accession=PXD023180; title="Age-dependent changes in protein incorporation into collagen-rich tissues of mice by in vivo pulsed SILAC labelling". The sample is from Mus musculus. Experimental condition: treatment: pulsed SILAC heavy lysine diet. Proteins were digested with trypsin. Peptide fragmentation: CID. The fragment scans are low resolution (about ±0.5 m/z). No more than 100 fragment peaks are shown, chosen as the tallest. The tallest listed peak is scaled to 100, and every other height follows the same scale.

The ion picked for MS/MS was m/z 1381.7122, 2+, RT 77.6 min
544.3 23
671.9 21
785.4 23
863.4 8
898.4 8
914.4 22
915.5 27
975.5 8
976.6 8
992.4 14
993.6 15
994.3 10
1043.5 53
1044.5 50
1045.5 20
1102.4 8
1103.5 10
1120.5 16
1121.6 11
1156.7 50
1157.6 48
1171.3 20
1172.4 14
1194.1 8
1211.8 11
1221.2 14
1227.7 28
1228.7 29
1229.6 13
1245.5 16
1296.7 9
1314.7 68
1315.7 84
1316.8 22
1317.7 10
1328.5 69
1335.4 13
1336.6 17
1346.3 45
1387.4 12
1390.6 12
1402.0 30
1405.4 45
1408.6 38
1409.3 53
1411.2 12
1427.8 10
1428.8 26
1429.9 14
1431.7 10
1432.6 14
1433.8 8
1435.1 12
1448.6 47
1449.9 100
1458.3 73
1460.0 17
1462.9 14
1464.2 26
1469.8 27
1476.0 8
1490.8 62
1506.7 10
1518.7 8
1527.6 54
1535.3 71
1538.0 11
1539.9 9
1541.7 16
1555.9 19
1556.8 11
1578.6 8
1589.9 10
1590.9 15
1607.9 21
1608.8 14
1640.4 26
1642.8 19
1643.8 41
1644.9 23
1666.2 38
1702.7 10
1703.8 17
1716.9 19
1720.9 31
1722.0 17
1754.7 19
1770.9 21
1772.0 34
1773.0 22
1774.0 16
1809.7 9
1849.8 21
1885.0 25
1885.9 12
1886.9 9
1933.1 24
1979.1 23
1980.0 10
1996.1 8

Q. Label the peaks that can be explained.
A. 544.3: y4 | 785.4: y6 | 914.4: y7 | 975.5: b8-NH3 | 992.4: b8 | 1043.5: y8 | 1102.4: b9-H2O | 1103.5: b9-NH3 | 1120.5: b9 | 1121.6: b9 13C | 1156.7: y9 | 1227.7: y10 | 1296.7: y11-H2O | 1314.7: y11 | 1427.8: y12 | 1431.7: b12-NH3 | 1448.6: b12 | 1518.7: b13-NH3 | 1555.9: y13 | 1556.8: y13 13C | 1642.8: y14 | 1770.9: y15

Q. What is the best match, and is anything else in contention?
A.
* YC(cam)VQLSQIQSQISALEEQLQQIR	confident

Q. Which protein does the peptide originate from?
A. Keratin, type I cytoskeletal 10 (Krt10, P02535), residues 398 to 420.

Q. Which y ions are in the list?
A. y4, y6, y7, y8, y9, y10, y11, y12, y13, y14 and y15.

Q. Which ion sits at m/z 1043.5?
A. The peak at m/z 1043.5 is the ion y8, which here means the last 8 residues (EEQLQQIR), charge 1+.